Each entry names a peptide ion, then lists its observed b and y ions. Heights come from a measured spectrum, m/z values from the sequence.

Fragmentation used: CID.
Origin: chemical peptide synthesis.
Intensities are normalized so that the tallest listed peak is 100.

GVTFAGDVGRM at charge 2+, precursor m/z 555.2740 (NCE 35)
480.749: 100 = b10^2
476.250: 93 = b5
634.298: 65 = y6
477.229: 45 = y9^2
405.213: 37 = b4
705.335: 30 = y7
363.181: 27 = y3
462.249: 17 = y4
960.490: 17 = b10
747.367: 15 = b8
852.403: 11 = y8
577.276: 10 = y5
533.272: 10 = b6
258.145: 10 = b3
306.159: 7 = y2
953.451: 7 = y9
648.299: 7 = b7
804.389: 6 = b9
426.705: 4 = y8^2
353.171: 1 = y7^2
289.142: 1 = y5^2

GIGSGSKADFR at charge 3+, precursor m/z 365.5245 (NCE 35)
171.113: 100 = b2
322.187: 40 = y2
390.704: 19 = y7^2
315.166: 7 = b4
228.134: 6 = b3
294.161: 5 = b7^2
437.214: 5 = y3
508.251: 5 = y4
387.193: 4 = b9^2
254.629: 2 = y4^2
587.315: 2 = b7
372.188: 1 = b5
460.727: 1 = b10^2
318.677: 1 = y5^2
175.119: 1 = y1
519.272: 1 = y10^2
219.111: 1 = y3^2
658.352: 1 = b8
636.346: 1 = y5
780.400: 1 = y7
362.193: 1 = y6^2
773.379: 1 = b9
723.378: 1 = y6
161.597: 1 = y2^2

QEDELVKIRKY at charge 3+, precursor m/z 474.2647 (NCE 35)
460.308: 100 = y7^2
582.343: 84 = y9^2
524.829: 72 = y8^2
579.361: 42 = y4
354.232: 38 = y5^2
403.766: 36 = y6^2
707.456: 28 = y5
466.277: 27 = y3
182.081: 25 = y1
290.184: 13 = y4^2
556.309: 11 = b9^2
310.176: 7 = y2
258.108: 4 = b2
373.135: 3 = b3
502.178: 3 = b4
806.525: 3 = y6
421.716: 3 = b7^2
233.642: 2 = y3^2
714.330: 2 = b6
615.262: 1 = b5
478.258: 1 = b8^2
842.425: 1 = b7
919.609: 1 = y7

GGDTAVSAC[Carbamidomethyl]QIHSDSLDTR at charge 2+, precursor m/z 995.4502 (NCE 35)
930.428: 100 = y8
1714.734: 67 = b17
793.369: 62 = y7
1489.670: 54 = y13
1197.532: 50 = b12
591.310: 44 = y5
1331.601: 43 = y11
880.915: 40 = y16^2
1399.591: 37 = b14
794.873: 36 = y14^2
1043.512: 30 = y9
745.339: 28 = y13^2
1402.638: 26 = y12
1060.473: 15 = b11
1171.570: 15 = y10
706.337: 14 = y6
830.391: 14 = y15^2
588.262: 13 = b7
1588.738: 11 = y14
659.299: 11 = b8
1486.623: 8 = b15
1284.564: 7 = b13
819.330: 6 = b9
402.162: 6 = b5
501.230: 6 = b6
947.389: 5 = b10
938.429: 5 = y17^2
1599.707: 4 = b16
391.194: 4 = y3
1815.781: 3 = b18
642.786: 3 = b13^2
331.125: 3 = b4
504.278: 3 = y4
966.939: 3 = y18^2
857.870: 2 = b17^2
666.304: 2 = y11^2
743.815: 2 = b15^2
276.167: 2 = y2
599.269: 1 = b12^2
522.259: 1 = y9^2
586.289: 1 = y10^2

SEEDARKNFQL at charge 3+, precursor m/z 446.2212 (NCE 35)
560.791: 100 = y9^2
438.756: 55 = y7^2
217.082: 15 = b2
461.151: 9 = b4
625.312: 7 = y10^2
603.281: 7 = b10^2
496.270: 6 = y8^2
346.124: 2 = b3
521.272: 2 = y4
260.160: 2 = y2
408.696: 1 = b7^2
403.238: 1 = y6^2
132.102: 1 = y1
407.229: 1 = y3
344.648: 1 = b6^2
539.252: 1 = b9^2
688.290: 1 = b6
532.189: 1 = b5
325.187: 1 = y5^2
465.717: 1 = b8^2
816.385: 1 = b7

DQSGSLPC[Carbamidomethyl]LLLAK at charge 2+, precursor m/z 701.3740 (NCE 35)
814.486: 100 = y7
1158.655: 34 = y11
1071.514: 26 = b10
1071.623: 26 = y10
588.262: 23 = b6
927.570: 19 = y8
331.125: 10 = b3
331.234: 10 = y3
244.093: 9 = b2
1014.602: 9 = y9
1184.598: 7 = b11
579.831: 5 = y11^2
1255.635: 5 = b12
475.178: 4 = b5
444.318: 4 = y4
958.430: 3 = b9
218.150: 2 = y2
643.860: 2 = y12^2
717.433: 2 = y6
557.402: 1 = y5
388.146: 1 = b4
685.315: 1 = b7
536.315: 1 = y10^2
845.346: 1 = b8
464.288: 1 = y8^2
407.746: 1 = y7^2
359.220: 1 = y6^2

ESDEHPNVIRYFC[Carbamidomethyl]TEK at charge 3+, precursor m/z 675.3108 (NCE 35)
713.861: 100 = y11^2
782.390: 24 = y12^2
939.410: 10 = b15^2
846.912: 10 = y13^2
847.365: 10 = y6
904.425: 10 = y14^2
598.210: 7 = b5
908.374: 2 = b8
502.237: 2 = y7^2
670.815: 2 = b11^2
874.888: 2 = b14^2
608.313: 2 = y9^2
537.234: 2 = y4
589.283: 2 = b10^2
947.941: 2 = y15^2
744.349: 2 = b12^2
1003.467: 1 = y7
424.186: 1 = y6^2
377.203: 1 = y3
824.365: 1 = b13^2
461.151: 1 = b4
684.302: 1 = y5
695.263: 1 = b6
332.109: 1 = b3
511.233: 1 = b9^2
1021.458: 1 = b9
276.155: 1 = y2
217.082: 1 = b2
1116.551: 1 = y8
299.609: 1 = b5^2
1215.619: 1 = y9
269.121: 1 = y4^2
405.157: 1 = b7^2
1329.662: 1 = y10
1177.560: 1 = b10